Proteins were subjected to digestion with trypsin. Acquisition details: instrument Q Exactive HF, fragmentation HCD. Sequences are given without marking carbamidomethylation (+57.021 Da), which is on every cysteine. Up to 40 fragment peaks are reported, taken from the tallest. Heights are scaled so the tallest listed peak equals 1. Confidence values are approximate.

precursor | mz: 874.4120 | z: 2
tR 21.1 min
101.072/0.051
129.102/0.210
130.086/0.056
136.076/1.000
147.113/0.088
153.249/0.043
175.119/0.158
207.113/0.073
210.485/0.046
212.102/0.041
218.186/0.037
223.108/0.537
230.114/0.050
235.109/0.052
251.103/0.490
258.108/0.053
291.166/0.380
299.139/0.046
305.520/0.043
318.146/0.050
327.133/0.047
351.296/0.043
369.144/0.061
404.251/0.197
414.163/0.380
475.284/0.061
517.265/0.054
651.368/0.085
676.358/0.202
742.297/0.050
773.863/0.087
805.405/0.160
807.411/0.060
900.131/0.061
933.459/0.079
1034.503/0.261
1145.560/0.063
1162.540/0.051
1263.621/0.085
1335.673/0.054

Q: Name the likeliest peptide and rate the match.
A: SYYATQTQESNAIGSK
Confidence in the match: 99%
Could also be: n/a

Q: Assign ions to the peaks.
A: y(1)+ 147.113 | y(3)+ 291.166 | y(4)+ 404.251 | y(5)+ 475.284 | y(7)+ 676.358 | y(8)+ 805.405 | y(9)+ 933.459 | y(10)+ 1034.503 | y(12)+ 1263.621 | b(2)+ 251.103 | b(3)+ 414.163 | y(1)-H2O+ 129.102 | y(1)-NH3+ 130.086 | y(11)-NH3+ 1145.560 | a(2)+ 223.108 | internal-YA-CO 207.113 | internal-TQ-H2O 212.102 | internal-TQ 230.114 | internal-YA 235.109 | internal-QE 258.108 | internal-YY-CO 299.139 | internal-YY 327.133 | immonium Q 101.072 | immonium Y 136.076

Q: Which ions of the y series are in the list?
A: y1, y3, y4, y5, y7, y8, y9, y10 and y12.

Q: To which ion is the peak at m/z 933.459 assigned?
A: That peak, m/z 933.459, is y(9)+: the last 9 residues (QESNAIGSK), charge 1+.

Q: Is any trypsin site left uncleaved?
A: It has none.

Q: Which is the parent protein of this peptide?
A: Plastid lipid-associated protein/fibrillin conserved domain-containing protein (PTTT1_LOCUS49506, A0A8J9TF31), residues 123 to 138.